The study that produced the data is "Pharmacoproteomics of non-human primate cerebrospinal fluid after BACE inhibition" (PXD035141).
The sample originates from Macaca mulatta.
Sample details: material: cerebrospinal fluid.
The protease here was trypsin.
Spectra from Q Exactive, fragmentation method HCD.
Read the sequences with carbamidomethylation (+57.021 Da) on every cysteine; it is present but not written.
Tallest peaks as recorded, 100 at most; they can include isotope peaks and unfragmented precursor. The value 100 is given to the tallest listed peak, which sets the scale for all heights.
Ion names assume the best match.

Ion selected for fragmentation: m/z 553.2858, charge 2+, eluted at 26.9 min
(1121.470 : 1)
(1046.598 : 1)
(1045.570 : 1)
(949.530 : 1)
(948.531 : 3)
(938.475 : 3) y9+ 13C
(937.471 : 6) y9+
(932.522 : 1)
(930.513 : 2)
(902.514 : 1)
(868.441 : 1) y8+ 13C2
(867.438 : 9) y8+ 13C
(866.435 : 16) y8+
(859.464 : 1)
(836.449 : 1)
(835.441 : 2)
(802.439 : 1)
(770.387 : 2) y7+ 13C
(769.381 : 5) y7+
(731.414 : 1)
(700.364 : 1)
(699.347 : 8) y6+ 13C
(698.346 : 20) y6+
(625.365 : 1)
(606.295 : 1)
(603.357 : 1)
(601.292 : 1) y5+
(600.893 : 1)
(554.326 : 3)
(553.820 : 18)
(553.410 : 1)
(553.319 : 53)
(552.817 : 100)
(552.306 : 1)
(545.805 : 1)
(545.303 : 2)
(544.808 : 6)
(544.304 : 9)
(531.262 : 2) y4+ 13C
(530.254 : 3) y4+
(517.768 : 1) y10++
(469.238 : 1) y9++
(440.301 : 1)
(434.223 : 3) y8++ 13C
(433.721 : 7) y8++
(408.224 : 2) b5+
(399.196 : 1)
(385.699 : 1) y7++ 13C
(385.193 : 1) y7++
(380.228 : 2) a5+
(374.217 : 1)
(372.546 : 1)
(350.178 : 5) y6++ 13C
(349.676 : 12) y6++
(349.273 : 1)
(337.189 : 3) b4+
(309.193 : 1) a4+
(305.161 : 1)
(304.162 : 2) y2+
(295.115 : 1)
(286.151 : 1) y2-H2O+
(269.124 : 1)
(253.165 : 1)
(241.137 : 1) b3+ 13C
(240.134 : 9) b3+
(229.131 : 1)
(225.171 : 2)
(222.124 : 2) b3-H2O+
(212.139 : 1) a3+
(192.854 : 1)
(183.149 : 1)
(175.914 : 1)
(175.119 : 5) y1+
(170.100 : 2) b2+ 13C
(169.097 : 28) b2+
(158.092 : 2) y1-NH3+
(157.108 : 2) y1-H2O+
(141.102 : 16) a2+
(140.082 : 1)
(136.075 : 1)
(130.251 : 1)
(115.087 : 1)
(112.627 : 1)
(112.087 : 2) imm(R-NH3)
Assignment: APAPAPAPEER [0.99]
Mods: none | Elemental formula: C48H76N14O16 | Matched intensity: 45% | Backbone bonds with an ion: 9 of 10 | Protein match: Adipocyte enhancer-binding protein 1 (AEBP1, F6PLZ7) | Position in protein: 297-307 | Measured neutral mass: 1104.557 Da
Further peaks fit a co-eluting peptide: RLAVYQAGAR (2+), giving y4+ 374.217, b5+ 603.357, b6+ 731.414, y8+ 835.441, b9+ 930.513